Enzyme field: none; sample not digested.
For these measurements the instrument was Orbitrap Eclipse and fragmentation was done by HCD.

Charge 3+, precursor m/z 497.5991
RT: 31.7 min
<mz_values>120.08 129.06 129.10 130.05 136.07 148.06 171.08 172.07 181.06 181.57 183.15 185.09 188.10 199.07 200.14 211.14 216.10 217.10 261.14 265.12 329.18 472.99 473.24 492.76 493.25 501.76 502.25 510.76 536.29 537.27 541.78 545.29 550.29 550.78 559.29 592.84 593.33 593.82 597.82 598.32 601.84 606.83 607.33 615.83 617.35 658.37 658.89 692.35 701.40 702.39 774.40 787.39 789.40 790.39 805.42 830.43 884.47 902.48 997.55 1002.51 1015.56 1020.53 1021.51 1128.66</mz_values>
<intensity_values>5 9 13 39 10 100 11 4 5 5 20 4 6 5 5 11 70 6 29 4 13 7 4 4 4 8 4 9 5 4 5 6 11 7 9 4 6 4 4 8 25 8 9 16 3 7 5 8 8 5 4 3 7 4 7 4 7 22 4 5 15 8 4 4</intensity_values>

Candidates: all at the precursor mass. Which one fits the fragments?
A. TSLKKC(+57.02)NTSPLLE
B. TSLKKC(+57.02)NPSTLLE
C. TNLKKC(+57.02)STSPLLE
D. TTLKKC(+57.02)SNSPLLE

C fits best. The matched b and y ions number 6 for A, 4 for B, 8 for C and 6 for D.

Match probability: 0.99
Marked peaks: [(148.06, "y1 +E"), (261.14, "y2 +L"), (216.10, "b2 +TN"), (329.18, "b3 +L"), (1020.53, "b9"), (510.76, "b9++"), (559.29, "b10++ +P"), (615.83, "b11++ +L"), (130.05, "y1-H2O"), (199.07, "b2-NH3"), (1002.51, "b9-H2O"), (501.76, "b9-H2O++"), (502.25, "b9-NH3++"), (550.29, "b10-H2O++"), (550.78, "b10-NH3++"), (606.83, "b11-H2O++"), (188.10, "a2"), (183.15, "internal PL-CO"), (185.09, "internal SP"), (211.14, "internal PL"), (607.33, "b11-H2O++ M+1")]